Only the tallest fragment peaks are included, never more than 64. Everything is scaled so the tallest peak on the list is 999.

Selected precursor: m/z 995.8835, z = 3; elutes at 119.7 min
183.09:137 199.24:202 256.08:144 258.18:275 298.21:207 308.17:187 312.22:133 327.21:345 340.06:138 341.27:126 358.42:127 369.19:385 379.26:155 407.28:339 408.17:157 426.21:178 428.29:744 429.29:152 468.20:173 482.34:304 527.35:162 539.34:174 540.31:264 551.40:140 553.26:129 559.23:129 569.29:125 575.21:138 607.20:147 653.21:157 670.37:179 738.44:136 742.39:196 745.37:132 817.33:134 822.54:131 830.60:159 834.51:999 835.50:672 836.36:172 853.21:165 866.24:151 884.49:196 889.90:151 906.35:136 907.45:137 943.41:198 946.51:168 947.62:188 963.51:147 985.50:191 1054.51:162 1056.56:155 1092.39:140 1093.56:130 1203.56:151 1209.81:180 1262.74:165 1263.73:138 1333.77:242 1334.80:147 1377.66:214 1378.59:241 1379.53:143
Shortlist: {"LIAALSTPSQQVQESVASC(nem)LPPLVPAIK": 0.90}
Modified residues: N-ethylmaleimide on C19
Formula: C134H225N33O41S
Monoisotopic mass: 2984.6256 Da
Precursor error: +1.0 ppm
Intensity explained: 39%
Backbone bonds with an ion: 11 of 27
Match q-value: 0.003
Protein's organism: Homo sapiens
Observed mass: 2984.629 Da
Order not shown by the fragments: L1-A3, P8-V16, S18-C19, P21-L23, P25-K28
Fragment ions:
y4: 428.29
y5 +V: 527.35
y8 +PPL: 834.51
y9 +L: 947.62
y11 +SC(nem): 1262.74
y12 +A: 1333.77
b3 +LIA: 298.21
b4 +A: 369.19
b5 +L: 482.34
b6 +S: 569.29
b7 +T: 670.37
b6-H2O: 551.40
a2: 199.24
y4 M+1: 429.29
y8 M+1: 835.50
y11 M+1: 1263.73
y12 M+1: 1334.80

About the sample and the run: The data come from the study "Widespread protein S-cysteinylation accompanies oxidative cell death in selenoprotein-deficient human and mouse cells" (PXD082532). Species listed for the study: Homo sapiens and Mus musculus. Recorded for this sample: extract: in-gel tryptic digest. The peptides result from digestion with trypsin. The measurements used Orbitrap Fusion Lumos as the mass spectrometer and HCD for fragmentation. Fragment tolerance: 0.5 m/z.